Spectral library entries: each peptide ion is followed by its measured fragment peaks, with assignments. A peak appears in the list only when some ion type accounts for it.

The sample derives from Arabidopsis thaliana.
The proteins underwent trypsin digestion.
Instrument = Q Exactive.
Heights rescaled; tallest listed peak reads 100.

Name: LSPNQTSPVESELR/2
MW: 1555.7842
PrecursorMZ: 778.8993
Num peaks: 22
175.119 23 y1
184.108 6 int PN-28
212.103 44 int PN
243.109 6 int NQ
288.203 17 y2
340.161 26 int PNQ
441.212 3 int PNQT
504.278 19 y4
633.322 11 y5
678.836 6 y12^2
679.343 6 y12^2 isotope
732.389 5 y6
829.441 100 y7
916.474 65 y8
999.517 1 y9-18
1017.522 59 y9
1127.571 3 y10-18
1128.558 14 y10-17
1145.578 27 y10
1242.603 2 y11-17
1259.629 20 y11
1356.677 8 y12
Certainty: secure

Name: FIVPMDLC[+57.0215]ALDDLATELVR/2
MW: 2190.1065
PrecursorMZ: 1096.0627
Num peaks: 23
175.120 17 y1
201.106 19 int PM-28
229.100 8 int PM
233.165 79 a2
261.160 57 b2
344.128 100 int PMD
387.270 13 y3
457.212 22 int PMDL
617.246 5 int PMDLC[+57.0215]
617.363 11 y5
688.282 5 int PMDLC[+57.0215]A
688.402 14 y6
801.487 51 y7
916.514 52 y8
1031.543 49 y9
1144.623 39 y10
1215.656 55 y11
1358.672 5 y12-17
1375.695 58 y12
1488.777 30 y13
1603.805 33 y14
1734.854 9 y15
1831.891 68 y16
Certainty: secure